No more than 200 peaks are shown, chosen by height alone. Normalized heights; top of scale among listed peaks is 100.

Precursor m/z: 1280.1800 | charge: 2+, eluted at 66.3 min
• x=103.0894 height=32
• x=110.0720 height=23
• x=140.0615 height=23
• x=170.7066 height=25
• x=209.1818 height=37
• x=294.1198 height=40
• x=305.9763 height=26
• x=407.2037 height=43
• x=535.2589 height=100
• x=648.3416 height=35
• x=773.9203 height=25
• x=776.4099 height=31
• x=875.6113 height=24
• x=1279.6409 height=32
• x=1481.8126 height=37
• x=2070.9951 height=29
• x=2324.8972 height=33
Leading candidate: (fo)-QHLQIQSSQPSLNEAIQNLAAIK
Match confidence: 0.40
Measured neutral mass: 2558.345 Da
Fragment ions:
y14	1481.81
b2	294.12
b3	407.20
b4	535.26
b5	648.34
b6	776.41
imm. H	110.07

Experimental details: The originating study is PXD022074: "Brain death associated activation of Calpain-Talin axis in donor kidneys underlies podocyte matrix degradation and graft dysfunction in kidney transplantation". Source organism: Homo sapiens. Biopsies homogenised in RIPA with inhibitors; pools of five per outcome separated by SDS-PAGE, lanes cut into horizontal slices, in-gel reduction, alkylation and trypsin digestion; nano-UHPLC-MS/MS on Q Exactive HF, label-free. Sample conditions: run type: fraction series; material: kidney cortex biopsy, pooled; fraction: gel slice 17. Proteins were digested with trypsin. Spectra from Q Exactive HF.